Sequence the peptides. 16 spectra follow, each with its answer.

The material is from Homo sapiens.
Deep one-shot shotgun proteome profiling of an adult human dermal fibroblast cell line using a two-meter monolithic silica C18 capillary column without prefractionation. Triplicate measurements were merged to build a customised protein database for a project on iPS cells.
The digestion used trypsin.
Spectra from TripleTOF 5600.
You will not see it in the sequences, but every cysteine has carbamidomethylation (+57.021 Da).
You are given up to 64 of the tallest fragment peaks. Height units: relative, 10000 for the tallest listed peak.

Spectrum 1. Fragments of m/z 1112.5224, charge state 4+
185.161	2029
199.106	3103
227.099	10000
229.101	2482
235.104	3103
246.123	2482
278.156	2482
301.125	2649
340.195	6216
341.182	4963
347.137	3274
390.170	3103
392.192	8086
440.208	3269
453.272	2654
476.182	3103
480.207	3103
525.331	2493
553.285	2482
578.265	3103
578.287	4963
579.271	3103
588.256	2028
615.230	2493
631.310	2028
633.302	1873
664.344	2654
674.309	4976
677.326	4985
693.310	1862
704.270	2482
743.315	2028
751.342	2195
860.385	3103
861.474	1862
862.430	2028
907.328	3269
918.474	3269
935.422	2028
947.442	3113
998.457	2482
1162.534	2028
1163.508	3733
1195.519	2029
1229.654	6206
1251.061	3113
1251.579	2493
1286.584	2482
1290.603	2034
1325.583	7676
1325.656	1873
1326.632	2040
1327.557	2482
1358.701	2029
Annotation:
y2 +MK: 278.16
y3 +N: 392.19
y4 +W: 578.27
y7 +ALV: 861.47
y11: 1229.65
y12 +E: 1358.70
b6: 674.31
b7 +W: 860.39
b8 +S: 947.44
b10 +SQ: 1162.53
b11 +Y: 1325.58
y24-H2O²⁺: 1326.63
int YPE: 390.17
int PELL: 453.27
int DWSS: 476.18
Call: VVSCLDWSSQYPELLVASYNNNEDAPHEPDGVALVWNMK 90%
Formula: C197H292N50O64S2; Error: +0.7 ppm

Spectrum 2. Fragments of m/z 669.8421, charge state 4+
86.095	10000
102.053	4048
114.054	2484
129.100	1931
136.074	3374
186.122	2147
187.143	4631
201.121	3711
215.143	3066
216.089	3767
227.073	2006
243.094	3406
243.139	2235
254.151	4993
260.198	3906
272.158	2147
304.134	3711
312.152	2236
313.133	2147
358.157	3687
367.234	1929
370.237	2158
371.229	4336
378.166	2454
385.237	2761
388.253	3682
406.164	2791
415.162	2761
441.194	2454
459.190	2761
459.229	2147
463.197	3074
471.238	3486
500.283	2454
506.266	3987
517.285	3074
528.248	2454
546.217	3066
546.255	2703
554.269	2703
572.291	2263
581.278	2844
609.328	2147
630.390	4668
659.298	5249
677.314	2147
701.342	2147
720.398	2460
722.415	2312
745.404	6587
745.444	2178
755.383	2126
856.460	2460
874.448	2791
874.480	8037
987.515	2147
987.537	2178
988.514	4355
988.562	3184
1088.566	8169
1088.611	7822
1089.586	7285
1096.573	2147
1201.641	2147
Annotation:
y2 +LK: 260.20
y3 +Q: 388.25
y5 +LE: 630.39
y6 +D: 745.40
y7 +E: 874.45
y8 +L: 987.54
y9 +T: 1088.57
b1 +[Acetyl]-A: 114.05
b2 +E: 243.09
b3 +Y: 406.16
b6 +GTL: 677.31
y1-H2O: 129.10
y3-NH3: 371.23
b5-H2O: 546.22
b6-H2O: 659.30
a3: 378.17
int GTL-H2O: 254.15
int GTL: 272.16
int LED: 358.16
imm. L/I: 86.10
imm. E: 102.05
imm. Y: 136.07
Call: [Acetyl]-AEYGTLLQDLTNNITLEDLEQLK 99%
Formula: C117H190N28O43; Error: -5.5 ppm

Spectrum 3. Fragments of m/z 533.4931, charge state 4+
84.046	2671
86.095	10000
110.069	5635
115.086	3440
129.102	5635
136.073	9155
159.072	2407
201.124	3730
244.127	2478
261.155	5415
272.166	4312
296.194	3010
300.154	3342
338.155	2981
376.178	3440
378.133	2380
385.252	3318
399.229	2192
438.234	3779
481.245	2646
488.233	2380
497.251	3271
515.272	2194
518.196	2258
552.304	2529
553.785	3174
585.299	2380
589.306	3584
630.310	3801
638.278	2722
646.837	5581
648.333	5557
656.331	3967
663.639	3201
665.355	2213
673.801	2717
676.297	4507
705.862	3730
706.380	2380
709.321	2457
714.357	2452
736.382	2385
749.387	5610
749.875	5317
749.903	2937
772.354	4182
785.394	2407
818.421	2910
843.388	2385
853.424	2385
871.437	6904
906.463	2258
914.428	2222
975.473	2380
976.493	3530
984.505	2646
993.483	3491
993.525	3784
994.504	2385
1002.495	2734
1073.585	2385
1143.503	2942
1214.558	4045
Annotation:
y2 +NK: 261.16
y3 +D: 376.18
y5 +FD: 638.28
y6 +A: 709.32
y11²⁺: 673.80
y16³⁺: 663.64
b6: 656.33
b7 +E: 785.39
b8 +E: 914.43
y1-H2O: 129.10
y2-NH3: 244.13
a2: 115.09
int FDD: 378.13
imm. E-H2O: 84.05
imm. L/I: 86.10
imm. H: 110.07
Call: AADRLEEEIEEHAFDDNK 90%
Formula: C89H135N25O36; Error: -3.2 ppm

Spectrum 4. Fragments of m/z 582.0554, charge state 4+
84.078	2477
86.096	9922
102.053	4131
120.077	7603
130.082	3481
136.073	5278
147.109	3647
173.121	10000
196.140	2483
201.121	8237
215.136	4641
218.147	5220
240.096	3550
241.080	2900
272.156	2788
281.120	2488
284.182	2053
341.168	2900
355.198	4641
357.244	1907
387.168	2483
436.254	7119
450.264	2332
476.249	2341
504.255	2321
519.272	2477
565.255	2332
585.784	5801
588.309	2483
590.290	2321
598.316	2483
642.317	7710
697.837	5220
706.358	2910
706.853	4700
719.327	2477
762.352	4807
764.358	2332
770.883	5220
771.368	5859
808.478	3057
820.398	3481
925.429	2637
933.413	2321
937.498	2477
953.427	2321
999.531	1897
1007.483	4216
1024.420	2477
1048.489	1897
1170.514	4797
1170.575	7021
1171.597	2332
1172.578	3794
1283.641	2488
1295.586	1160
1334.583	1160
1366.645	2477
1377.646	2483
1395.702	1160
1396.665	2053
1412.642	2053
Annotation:
y2 +AK: 218.15
y8: 1007.48
y8²⁺: 504.26
y9 +Y: 1170.58
y9²⁺: 585.78
y10 +I: 1283.64
y10²⁺: 642.32
y11²⁺ +Q: 706.36
y12²⁺ +E: 770.88
y13²⁺ +V: 820.40
b2 +SI: 201.12
y4-NH3: 476.25
y5-H2O: 590.29
y11-NH3²⁺: 697.84
y12-NH3²⁺: 762.35
imm. L/I: 86.10
Call: SILGTLTVEQIYQDRDQFAK 90%
Formula: C103H165N27O34; Error: -3.8 ppm

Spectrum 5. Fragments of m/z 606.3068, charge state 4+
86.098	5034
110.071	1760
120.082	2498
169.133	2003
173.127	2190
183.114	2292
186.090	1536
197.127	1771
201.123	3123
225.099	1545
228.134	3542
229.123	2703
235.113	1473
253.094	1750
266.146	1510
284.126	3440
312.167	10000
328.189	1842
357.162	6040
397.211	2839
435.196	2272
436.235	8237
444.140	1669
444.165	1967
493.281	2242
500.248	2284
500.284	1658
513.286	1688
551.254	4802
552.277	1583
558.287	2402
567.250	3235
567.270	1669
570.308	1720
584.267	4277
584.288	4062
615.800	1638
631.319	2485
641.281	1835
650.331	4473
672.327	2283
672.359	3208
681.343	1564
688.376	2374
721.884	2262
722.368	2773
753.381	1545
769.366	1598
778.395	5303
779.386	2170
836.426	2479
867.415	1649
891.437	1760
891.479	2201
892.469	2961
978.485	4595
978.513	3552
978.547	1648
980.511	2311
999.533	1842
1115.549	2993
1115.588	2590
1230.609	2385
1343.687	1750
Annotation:
y3 +FNR: 436.24
y4 +D: 551.25
y5 +V: 650.33
y6 +Q: 778.40
y7 +I: 891.48
y8 +S: 978.51
y9 +H: 1115.55
y9²⁺: 558.29
y10 +D: 1230.61
y10²⁺: 615.80
y11 +I: 1343.69
y11²⁺: 672.33
y12²⁺ +V: 721.88
b2 +IN: 228.13
b5 +PVC: 584.29
b6 +P: 681.34
b8 +AD: 867.42
b9 +L: 980.51
b5-NH3: 567.25
int PAD: 284.13
int DLV: 328.19
int PVC: 357.16
int PADL: 397.21
imm. L/I: 86.10
imm. H: 110.07
imm. F: 120.08
Call: INPVCPADLVIDHSIQVDFNR 99%
Formula: C106H168N30O33S; Error: -5.4 ppm

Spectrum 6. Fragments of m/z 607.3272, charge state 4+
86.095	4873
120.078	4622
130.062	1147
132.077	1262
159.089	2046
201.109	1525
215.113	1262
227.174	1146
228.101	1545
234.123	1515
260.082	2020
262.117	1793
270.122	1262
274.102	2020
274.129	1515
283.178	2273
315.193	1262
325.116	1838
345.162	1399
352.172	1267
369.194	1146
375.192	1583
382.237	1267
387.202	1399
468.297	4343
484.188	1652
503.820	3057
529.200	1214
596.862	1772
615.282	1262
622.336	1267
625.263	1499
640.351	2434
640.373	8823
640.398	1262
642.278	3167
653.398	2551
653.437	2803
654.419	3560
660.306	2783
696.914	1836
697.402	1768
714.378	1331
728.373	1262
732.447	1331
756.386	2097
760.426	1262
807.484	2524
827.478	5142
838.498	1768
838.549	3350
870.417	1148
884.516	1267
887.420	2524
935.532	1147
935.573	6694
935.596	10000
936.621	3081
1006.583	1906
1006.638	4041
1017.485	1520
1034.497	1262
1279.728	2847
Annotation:
y6: 653.40
y9 +PGK: 935.57
y9²⁺: 468.30
y10 +A: 1006.64
y10²⁺: 503.82
y11²⁺ +W: 596.86
y12 +S: 1279.73
y12²⁺: 640.37
y13²⁺ +I: 696.91
y15²⁺ +NF: 827.48
b6: 660.31
b8 +IN: 887.42
b9 +F: 1034.50
b2-H2O: 270.12
b5-H2O: 529.20
b6-H2O: 642.28
b8-NH3: 870.42
b9-NH3: 1017.49
int PGK: 283.18
imm. L/I: 86.10
imm. F: 120.08
imm. W: 159.09
Call: WTDGSIINFISWAPGKPRPVGK 90%
Formula: C114H172N30O29; Error: -4.5 ppm

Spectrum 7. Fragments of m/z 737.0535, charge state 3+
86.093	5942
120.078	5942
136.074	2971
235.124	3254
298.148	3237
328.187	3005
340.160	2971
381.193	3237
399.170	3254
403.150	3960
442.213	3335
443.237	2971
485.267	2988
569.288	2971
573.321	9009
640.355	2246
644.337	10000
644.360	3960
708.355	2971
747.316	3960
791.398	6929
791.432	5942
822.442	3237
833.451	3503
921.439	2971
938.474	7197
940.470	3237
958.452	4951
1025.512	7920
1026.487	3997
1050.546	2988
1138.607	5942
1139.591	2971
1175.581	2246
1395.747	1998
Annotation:
y6: 573.32
y7 +A: 644.34
y9 +FF: 938.47
y10 +S: 1025.51
y11 +L: 1138.61
y14 +SGI: 1395.75
b10: 958.45
b10-H2O: 940.47
int VLD: 328.19
imm. L/I: 86.09
imm. F: 120.08
Call: IVLDVGCGSGILSFFAAQAGAR 90%
Formula: C98H157N27O29S; Error: +1.2 ppm

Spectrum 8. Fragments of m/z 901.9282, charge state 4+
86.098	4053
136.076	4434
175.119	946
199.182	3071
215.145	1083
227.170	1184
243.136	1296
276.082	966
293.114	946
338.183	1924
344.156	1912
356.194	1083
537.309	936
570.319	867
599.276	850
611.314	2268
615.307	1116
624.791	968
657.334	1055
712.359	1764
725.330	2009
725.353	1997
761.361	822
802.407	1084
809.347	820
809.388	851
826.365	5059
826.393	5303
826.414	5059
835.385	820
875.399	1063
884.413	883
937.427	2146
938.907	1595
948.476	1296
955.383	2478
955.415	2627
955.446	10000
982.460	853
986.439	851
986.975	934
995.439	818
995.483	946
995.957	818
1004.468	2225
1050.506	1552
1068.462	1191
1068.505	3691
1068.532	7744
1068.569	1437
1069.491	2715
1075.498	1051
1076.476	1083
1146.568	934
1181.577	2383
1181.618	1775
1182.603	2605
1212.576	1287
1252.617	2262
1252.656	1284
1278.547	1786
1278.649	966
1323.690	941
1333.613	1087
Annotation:
y1 +R: 175.12
y2 +Y: 338.18
y5 +NCI: 725.33
y6 +T: 826.39
y7 +E: 955.42
y8 +I: 1068.51
y9 +I: 1181.62
y10 +A: 1252.62
y11 +A: 1323.69
y16²⁺: 986.98
b6: 570.32
b9 +SYQ: 948.48
b19²⁺: 995.48
b23²⁺: 1212.58
y6-NH3: 809.35
y7-H2O: 937.43
y8-H2O: 1050.51
b8-H2O: 802.41
a2: 199.18
int GGQT: 344.16
int LGGQ: 356.19
imm. L/I: 86.10
imm. Y: 136.08
Call: LLGGQTSYQSAGDPKEDELYEAAIIETNCIYR 90%
Formula: C156H242N40O56S; Error: -5.6 ppm

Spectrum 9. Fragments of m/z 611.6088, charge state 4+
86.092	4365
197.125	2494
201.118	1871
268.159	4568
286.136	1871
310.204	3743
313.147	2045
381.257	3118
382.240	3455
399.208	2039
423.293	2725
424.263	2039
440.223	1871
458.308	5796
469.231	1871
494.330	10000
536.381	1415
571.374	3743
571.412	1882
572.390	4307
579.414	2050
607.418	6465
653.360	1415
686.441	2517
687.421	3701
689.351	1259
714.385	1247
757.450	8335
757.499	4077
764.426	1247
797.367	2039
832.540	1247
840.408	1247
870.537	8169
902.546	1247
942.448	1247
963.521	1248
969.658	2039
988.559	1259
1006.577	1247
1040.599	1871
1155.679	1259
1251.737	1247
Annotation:
y4: 458.31
y7 +ADL: 757.45
y8 +I: 870.54
y12: 1251.74
b5: 494.33
b6 +I: 607.42
b8 +PQ: 832.54
b10 +SS: 1006.58
b9-NH3: 902.55
int PQS: 313.15
int PVII: 423.29
int PVIII: 536.38
Call: APVIIIPQSSVSPNAVIADLGLIR 90%
Formula: C111H191N29O32; Error: -6.1 ppm

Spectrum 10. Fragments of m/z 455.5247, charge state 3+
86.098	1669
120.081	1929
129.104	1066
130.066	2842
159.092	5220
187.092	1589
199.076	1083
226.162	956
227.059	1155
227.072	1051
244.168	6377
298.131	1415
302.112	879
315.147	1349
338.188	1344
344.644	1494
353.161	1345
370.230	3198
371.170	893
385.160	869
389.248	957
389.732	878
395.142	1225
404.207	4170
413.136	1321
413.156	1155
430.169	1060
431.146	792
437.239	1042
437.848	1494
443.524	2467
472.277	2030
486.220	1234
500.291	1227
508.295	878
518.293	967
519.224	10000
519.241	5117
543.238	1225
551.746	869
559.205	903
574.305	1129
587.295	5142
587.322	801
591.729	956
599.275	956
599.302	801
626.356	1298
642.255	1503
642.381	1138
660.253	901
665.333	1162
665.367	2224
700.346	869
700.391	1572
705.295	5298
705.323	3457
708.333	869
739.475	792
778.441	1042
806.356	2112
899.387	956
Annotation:
y2 +PK: 244.17
y4 +DC: 519.22
y5 +W: 705.30
y5²⁺: 353.16
y6 +T: 806.36
b4: 559.21
b5 +T: 660.25
y1-H2O: 129.10
y5-NH3²⁺: 344.64
y8-H2O²⁺: 551.75
b5-H2O: 642.26
imm. W: 159.09
Call: EDWQTWDCPK 90%
Formula: C60H81N15O20S; Error: +1.4 ppm

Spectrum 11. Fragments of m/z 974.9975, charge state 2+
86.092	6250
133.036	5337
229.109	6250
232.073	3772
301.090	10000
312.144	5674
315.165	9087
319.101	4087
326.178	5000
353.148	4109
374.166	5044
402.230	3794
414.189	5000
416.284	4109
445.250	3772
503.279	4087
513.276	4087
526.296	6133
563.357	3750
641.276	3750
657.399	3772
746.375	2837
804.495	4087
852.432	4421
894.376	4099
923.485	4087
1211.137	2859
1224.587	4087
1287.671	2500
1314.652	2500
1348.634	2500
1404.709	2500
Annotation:
y4: 416.28
y5 +F: 563.36
y7 +LQ: 804.50
b2 +CA: 232.07
b3 +S: 319.10
b3-H2O: 301.09
b4-H2O: 414.19
Call: CASIPDIMEQLQFIGVK 90%
Formula: C86H141N21O26S2; Error: +0.3 ppm

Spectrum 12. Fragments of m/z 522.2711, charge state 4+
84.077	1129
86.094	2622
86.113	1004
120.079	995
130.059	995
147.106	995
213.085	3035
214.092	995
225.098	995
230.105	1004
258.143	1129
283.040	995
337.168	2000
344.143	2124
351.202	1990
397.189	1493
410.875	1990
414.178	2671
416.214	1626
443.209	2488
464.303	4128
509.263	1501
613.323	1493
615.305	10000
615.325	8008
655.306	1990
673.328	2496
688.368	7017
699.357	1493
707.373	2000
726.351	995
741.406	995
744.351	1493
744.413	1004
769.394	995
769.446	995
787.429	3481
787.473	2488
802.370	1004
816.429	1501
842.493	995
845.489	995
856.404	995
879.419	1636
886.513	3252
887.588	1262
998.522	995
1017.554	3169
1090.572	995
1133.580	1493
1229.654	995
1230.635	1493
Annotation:
y3 +FGK: 351.20
y6 +SHL: 688.37
y8 +VV: 886.51
y9 +M: 1017.55
y11²⁺ +PD: 615.33
y13²⁺ +AL: 707.37
b3 +ISG: 258.14
b6 +WTQ: 673.33
b7-H2O: 726.35
imm. L/I: 86.09
imm. F: 120.08
Call: ISGWTQALPDMVVSHLFGK 90%
Formula: C96H148N24O26S; Error: -7.9 ppm

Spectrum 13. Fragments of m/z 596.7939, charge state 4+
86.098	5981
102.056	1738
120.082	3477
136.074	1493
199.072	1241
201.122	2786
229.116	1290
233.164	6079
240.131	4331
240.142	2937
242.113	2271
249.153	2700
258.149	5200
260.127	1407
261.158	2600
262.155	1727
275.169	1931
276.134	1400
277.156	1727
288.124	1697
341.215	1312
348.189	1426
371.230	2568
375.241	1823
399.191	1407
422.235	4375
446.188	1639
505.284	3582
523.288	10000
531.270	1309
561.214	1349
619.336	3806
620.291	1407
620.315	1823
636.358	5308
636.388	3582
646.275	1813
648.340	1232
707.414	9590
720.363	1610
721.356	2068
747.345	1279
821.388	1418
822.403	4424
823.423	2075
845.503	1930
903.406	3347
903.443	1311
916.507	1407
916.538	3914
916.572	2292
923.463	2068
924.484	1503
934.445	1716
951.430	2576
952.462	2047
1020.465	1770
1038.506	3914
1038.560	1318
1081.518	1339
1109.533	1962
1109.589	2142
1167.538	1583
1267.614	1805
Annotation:
y2 +QK: 275.17
y3 +F: 422.24
y4 +T: 523.29
y6 +AI: 707.41
y9 +DSE: 1038.51
y10 +A: 1109.53
y12 +SA: 1267.61
b3 +GSL: 258.15
b4 +L: 371.23
b9: 903.41
y4-H2O: 505.28
y5-NH3: 619.34
b3-H2O: 240.13
imm. L/I: 86.10
imm. E: 102.06
imm. F: 120.08
Call: GSLLGCSIDITSAADSEAITFQK 90%
Formula: C101H166N26O38S; Error: -4.7 ppm

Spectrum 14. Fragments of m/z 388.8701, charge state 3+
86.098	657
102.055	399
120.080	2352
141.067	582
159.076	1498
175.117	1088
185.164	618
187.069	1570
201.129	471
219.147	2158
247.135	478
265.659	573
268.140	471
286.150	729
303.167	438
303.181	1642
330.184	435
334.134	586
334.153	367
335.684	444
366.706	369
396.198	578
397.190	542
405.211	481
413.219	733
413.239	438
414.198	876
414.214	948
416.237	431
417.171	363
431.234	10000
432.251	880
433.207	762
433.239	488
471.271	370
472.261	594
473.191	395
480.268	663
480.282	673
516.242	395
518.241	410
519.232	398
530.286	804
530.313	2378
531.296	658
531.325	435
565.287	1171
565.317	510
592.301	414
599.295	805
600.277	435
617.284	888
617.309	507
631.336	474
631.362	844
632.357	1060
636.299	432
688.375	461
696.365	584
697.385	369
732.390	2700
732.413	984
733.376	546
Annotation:
y1 +R: 175.12
y2 +Q: 303.18
y3 +Q: 431.23
y4 +V: 530.31
y4²⁺: 265.66
y5 +T: 631.36
y6 +T: 732.39
y6²⁺: 366.71
y7²⁺ +V: 416.24
b2 +GE: 187.07
b3 +F: 334.13
b4 +V: 433.21
y2-NH3: 286.15
y3-NH3: 414.21
b5-H2O: 516.24
b6-H2O: 617.28
a2: 159.08
a4: 405.21
imm. E: 102.06
imm. F: 120.08
Call: GEFVTTVQQR 99%
Formula: C50H81N15O17; Error: -4.3 ppm

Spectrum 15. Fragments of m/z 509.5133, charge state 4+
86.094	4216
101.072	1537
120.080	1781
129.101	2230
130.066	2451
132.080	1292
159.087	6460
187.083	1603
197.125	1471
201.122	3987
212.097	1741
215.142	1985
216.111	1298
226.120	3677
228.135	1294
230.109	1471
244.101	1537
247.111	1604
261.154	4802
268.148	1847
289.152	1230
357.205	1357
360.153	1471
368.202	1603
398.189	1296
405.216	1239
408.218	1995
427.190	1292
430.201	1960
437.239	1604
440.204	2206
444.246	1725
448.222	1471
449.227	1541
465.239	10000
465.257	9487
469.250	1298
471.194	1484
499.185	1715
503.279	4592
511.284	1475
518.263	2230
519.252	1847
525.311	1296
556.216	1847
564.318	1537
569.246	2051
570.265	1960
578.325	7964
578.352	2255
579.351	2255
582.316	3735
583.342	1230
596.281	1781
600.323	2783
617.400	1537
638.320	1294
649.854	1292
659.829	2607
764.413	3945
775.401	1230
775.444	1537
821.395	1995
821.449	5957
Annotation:
y2 +NK: 261.15
y3 +F: 408.22
y4 +G: 465.24
y5 +L: 578.33
y6 +W: 764.41
b2 +LT: 215.14
b4 +AA: 357.21
b5 +S: 444.25
b7 +VG: 600.32
y1-H2O: 129.10
y4-NH3: 448.22
y11-NH3²⁺: 596.28
y12-H2O²⁺: 659.83
b2-H2O: 197.13
b6-H2O: 525.31
b7-H2O: 582.32
imm. L/I: 86.09
imm. F: 120.08
Call: LTAASVGVQGSGWGWLGFNK 90%
Formula: C94H139N25O26; Error: -4.0 ppm

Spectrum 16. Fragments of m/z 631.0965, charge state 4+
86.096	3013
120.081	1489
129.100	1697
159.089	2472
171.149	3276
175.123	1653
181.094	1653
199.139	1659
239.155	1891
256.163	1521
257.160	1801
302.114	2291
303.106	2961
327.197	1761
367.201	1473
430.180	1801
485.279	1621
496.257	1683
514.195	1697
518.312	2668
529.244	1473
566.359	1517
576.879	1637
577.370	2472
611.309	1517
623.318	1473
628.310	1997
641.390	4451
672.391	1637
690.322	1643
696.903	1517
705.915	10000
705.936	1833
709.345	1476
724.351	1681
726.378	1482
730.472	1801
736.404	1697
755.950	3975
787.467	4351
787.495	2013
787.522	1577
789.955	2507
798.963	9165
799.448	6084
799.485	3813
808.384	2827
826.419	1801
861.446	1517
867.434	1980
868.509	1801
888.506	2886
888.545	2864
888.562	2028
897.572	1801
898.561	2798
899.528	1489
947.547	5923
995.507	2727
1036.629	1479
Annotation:
y1 +R: 175.12
y8: 897.57
y10²⁺ +VR: 576.88
y11²⁺ +E: 641.39
y12²⁺ +E: 705.92
y14²⁺ +SV: 798.96
y17²⁺ +PTV: 947.55
b3 +VVG: 256.16
b4 +A: 327.20
b6 +WD: 628.31
b8 +PT: 826.42
b16²⁺: 861.45
y2-NH3: 257.16
y9-NH3: 1036.63
y12-H2O²⁺: 696.90
y14-H2O²⁺: 789.96
b8-H2O: 808.38
a2: 171.15
imm. L/I: 86.10
imm. W: 159.09
Call: VVGAWDPTVSVEEVRPQITALVR 90%
Formula: C113H185N31O34; Error: -5.2 ppm